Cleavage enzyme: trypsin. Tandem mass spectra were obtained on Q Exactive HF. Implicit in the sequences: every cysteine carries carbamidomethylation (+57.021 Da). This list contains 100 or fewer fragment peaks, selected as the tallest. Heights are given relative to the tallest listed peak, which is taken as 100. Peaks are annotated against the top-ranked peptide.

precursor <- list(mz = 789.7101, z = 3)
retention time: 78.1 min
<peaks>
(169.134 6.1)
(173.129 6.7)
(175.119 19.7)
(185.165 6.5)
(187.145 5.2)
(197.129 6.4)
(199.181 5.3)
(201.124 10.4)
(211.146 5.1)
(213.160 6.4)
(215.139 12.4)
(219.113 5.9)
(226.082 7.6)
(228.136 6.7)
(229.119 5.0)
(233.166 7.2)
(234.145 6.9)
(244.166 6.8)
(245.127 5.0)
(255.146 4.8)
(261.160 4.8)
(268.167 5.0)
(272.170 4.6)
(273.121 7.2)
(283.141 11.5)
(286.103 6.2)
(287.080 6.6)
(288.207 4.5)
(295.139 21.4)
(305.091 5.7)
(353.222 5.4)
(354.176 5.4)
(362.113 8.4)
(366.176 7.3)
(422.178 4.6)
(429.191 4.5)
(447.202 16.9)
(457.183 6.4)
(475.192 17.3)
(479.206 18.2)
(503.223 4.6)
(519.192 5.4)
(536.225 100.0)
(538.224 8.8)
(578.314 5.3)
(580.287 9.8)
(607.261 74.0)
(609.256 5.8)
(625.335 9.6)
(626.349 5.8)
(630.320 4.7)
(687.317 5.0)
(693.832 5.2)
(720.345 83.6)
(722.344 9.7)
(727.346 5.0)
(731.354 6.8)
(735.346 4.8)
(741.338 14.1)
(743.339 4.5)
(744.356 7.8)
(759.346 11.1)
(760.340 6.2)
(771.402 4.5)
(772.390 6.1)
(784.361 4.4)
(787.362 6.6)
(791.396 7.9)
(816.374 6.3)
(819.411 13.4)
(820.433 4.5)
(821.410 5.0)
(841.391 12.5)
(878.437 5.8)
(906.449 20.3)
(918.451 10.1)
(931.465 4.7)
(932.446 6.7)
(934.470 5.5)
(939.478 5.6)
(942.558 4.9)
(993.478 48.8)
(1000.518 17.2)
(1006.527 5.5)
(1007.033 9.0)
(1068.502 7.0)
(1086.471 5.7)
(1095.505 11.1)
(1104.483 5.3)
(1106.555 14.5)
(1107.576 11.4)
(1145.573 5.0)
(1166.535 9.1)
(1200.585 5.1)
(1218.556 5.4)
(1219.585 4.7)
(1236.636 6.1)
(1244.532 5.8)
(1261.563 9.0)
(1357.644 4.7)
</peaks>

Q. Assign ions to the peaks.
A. internal IS-CO at 173.129 | y1 at 175.119 | internal VL-CO at 185.165 | internal IS at 201.124 | internal VL at 213.160 | internal GIG at 228.136 | internal AGGS at 273.121 | b3-H2O at 287.080 | b3 at 305.091 | b4 at 362.113 | y3 at 422.178 | a5 at 447.202 | b5-H2O at 457.183 | b5 at 475.192 | y4 at 479.206 | y5-NH3 at 519.192 | y5 at 536.225 | y6 at 607.261 | y7 at 720.345 | b17-H2O^2 at 722.344 | b17^2 at 731.354 | b9-H2O at 741.338 | b9 at 759.346 | b10 at 816.374 | y8 at 819.411 | y9 at 906.449 | y20^2 at 918.451 | y10 at 993.478 | b14-H2O at 1086.471 | b14 at 1104.483 | y11 at 1106.555 | b15-NH3 at 1244.532 | b15 at 1261.563 | b16-NH3 at 1357.644

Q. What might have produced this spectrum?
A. GSCGIGGGIGGGSSR[+0.9840]ISSVLAGGSCR [0.90]